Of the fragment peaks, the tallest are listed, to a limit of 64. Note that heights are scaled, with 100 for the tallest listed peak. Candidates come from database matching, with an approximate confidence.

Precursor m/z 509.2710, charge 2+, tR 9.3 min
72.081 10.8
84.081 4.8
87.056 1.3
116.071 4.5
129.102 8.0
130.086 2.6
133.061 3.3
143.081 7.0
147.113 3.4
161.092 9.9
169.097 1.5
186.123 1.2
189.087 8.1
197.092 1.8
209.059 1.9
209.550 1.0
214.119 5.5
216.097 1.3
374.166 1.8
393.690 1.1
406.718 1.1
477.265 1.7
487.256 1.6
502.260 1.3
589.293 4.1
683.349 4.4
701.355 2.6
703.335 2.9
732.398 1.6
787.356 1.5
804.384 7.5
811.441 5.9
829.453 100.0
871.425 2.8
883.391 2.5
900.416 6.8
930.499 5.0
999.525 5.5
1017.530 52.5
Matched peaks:
m/z 147.11: y1 +K
m/z 732.40: y7
m/z 829.45: y8 +P
m/z 930.50: y9 +T
m/z 189.09: b2 +ST
m/z 871.43: b9
m/z 129.10: y1-H2O
m/z 130.09: y1-NH3
m/z 811.44: y8-H2O
m/z 406.72: y8-NH3²⁺
m/z 161.09: a2
m/z 1017.53: p
m/z 84.08: K-NH3 immonium
Proposed peptide: STPSRPSSAK
Conf.: 0.90
Competing matches: n/a
Modifications: none
Theoretical neutral mass: 1016.5251 Da
Intensity explained: 70%
Bonds covered: 4 of 9
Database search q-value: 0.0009
Protein: Microtubule-associated protein RP/EB family member 2 (MAPRE2, Q15555)
Protein positions: 216-225
Organism: Homo sapiens
Precursor neutral mass: 1016.527 Da
Residues whose order the peaks leave open: S4-A9

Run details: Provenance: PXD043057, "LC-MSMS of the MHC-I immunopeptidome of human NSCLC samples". Sample organism: Homo sapiens. The sample: material: lung tumor tissue; clinical group: non-small cell lung carcinoma; extract: MHC class I immunoprecipitation (W6/32), eluted peptides. The experiment did not involve protease digestion of the sample. Instrument used: orbitrap.